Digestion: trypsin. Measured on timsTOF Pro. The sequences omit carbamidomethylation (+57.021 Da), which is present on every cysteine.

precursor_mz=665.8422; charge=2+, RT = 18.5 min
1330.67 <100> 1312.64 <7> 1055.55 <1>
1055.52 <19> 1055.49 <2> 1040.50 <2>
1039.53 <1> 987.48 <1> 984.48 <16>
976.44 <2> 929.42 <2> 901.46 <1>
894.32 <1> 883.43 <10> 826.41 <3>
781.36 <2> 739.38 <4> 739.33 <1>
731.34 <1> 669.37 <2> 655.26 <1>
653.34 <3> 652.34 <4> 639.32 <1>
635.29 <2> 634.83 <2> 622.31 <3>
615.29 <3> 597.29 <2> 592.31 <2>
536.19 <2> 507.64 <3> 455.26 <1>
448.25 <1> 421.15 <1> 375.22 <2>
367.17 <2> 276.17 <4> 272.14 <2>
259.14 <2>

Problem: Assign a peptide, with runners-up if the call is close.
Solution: FKATGSSSYINR (prob. 99%)

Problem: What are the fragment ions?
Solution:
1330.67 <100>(prec) 1312.64 <7>(none) 1055.55 <1>(none)
1055.52 <19>(y10) 1055.49 <2>(none) 1040.50 <2>(none)
1039.53 <1>(none) 987.48 <1>(none) 984.48 <16>(y9)
976.44 <2>(none) 929.42 <2>(b9) 901.46 <1>(none)
894.32 <1>(none) 883.43 <10>(y8) 826.41 <3>(y7)
781.36 <2>(none) 739.38 <4>(y6) 739.33 <1>(none)
731.34 <1>(none) 669.37 <2>(none) 655.26 <1>(none)
653.34 <3>(none) 652.34 <4>(y5) 639.32 <1>(none)
635.29 <2>(none) 634.83 <2>(none) 622.31 <3>(none)
615.29 <3>(none) 597.29 <2>(none) 592.31 <2>(b6)
536.19 <2>(none) 507.64 <3>(none) 455.26 <1>(none)
448.25 <1>(b4) 421.15 <1>(none) 375.22 <2>(none)
367.17 <2>(none) 276.17 <4>(b2) 272.14 <2>(y2-NH3)
259.14 <2>(b2-NH3)